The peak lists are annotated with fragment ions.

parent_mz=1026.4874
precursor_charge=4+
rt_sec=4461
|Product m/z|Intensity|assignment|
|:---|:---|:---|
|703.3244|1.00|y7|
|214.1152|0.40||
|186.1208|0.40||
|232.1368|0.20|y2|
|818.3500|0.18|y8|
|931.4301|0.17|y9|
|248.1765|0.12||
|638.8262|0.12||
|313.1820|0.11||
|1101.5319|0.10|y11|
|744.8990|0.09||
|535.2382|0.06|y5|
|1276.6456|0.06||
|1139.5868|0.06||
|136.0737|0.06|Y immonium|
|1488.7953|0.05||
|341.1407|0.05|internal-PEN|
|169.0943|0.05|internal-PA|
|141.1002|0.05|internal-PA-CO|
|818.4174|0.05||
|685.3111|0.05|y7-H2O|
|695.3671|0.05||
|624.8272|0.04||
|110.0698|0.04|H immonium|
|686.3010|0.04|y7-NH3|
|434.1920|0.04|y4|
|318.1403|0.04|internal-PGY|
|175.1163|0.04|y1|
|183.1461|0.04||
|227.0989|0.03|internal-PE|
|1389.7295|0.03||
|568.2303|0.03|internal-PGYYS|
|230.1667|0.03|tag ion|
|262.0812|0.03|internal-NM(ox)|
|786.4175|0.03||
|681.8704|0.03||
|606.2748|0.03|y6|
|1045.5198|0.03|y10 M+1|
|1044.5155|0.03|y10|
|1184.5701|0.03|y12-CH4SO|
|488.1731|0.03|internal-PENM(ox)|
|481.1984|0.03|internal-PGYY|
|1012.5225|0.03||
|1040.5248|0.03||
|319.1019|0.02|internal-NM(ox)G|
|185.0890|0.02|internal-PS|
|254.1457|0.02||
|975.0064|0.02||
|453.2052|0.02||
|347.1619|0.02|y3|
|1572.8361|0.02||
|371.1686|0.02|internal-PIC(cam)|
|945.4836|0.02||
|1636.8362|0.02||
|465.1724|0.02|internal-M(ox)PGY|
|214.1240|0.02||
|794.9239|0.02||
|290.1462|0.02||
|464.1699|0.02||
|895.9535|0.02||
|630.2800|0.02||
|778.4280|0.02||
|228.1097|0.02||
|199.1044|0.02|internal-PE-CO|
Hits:
1. (tmt)-NVVPIC(cam)QPSAGVHIVM(ox)PGYYSPENM(ox)GLLDPATSDGR (90%)
Mods: a TMT 6/10/11-plex tag on the N-terminus, carbamidomethylation on C6, oxidation on M16 and oxidation on M25
Molecular formula: C175[13C]4H281N46[15N]O57S3
Monoisotopic mass: 4101.9801 Da
Share of listed intensity explained: 56%
Bonds covered: 11 of 35
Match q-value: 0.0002
Protein's organism: Mus musculus
Measured neutral mass: 4101.920 Da
Order not fixed by the main ion series: N1-M25

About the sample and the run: Taxonomy: Mus musculus. Experimental condition: run type: fraction series; material: striatum; mixed conditions: vehicle + L-dopa and sitagliptin + L-dopa; fraction: fraction 03. Digestion protease: trypsin. Note that the data were acquired on Orbitrap Exploris 240 with HCD fragmentation.